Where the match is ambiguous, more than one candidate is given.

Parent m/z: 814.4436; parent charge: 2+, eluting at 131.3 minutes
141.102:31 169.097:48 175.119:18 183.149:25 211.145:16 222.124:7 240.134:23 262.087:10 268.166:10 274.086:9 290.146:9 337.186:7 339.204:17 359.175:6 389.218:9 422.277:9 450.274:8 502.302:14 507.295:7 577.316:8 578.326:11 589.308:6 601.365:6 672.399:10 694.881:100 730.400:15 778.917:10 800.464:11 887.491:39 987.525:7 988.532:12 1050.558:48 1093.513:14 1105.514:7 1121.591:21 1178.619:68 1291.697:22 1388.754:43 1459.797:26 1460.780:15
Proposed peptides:
#1 APAPLGAYSQAVLVDR	0.99
PTMs: none
Calculated monoisotopic mass: 1626.8730 Da
Precursor error: -0.2 ppm
Intensity explained: 88%
Backbone bonds with an ion: 15 of 15
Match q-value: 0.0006
Source protein: Reactive intermediate imine deaminase A homolog (RIDA, A0A8V0YC17)
Position in protein: 14-29
Taxon: Gallus gallus
Observed mass: 1626.873 Da
Order not fixed by the main ion series: none
Peak assignments:
141.102 31 a(2)
169.097 48 b(2)
175.119 18 y(1)
183.149 25 int. PL-CO
211.145 16 int. PL
222.124 7 b(3)-H2O
240.134 23 b(3)
262.087 10 unknown
268.166 10 int. PLG
274.086 9 unknown
290.146 9 y(2)
337.186 7 b(4)
339.204 17 int. APLG
359.175 6 unknown
389.218 9 y(3)
422.277 9 a(5)
450.274 8 b(5)
502.302 14 y(4)
507.295 7 b(6)
577.316 8 unknown
578.326 11 b(7)
589.308 6 unknown
601.365 6 y(5)
672.399 10 y(6)
694.881 100 y(13)^2+
730.400 15 y(14)^2+
778.917 10 y(15)^2+
800.464 11 y(7)
887.491 39 y(8)
987.525 7 unknown
988.532 12 unknown
1050.558 48 y(9)
1093.513 14 unknown
1105.514 7 unknown
1121.591 21 y(10)
1178.619 68 y(11)
1291.697 22 y(12)
1388.754 43 y(13)
1459.797 26 y(14)
1460.780 15 unknown

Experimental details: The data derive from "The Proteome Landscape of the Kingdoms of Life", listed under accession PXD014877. Recorded for this sample: organism: Gallus gallus; fraction: high-pH fraction 7. Digestion of the proteins employed trypsin. How were the spectra acquired? On Q Exactive, using HCD.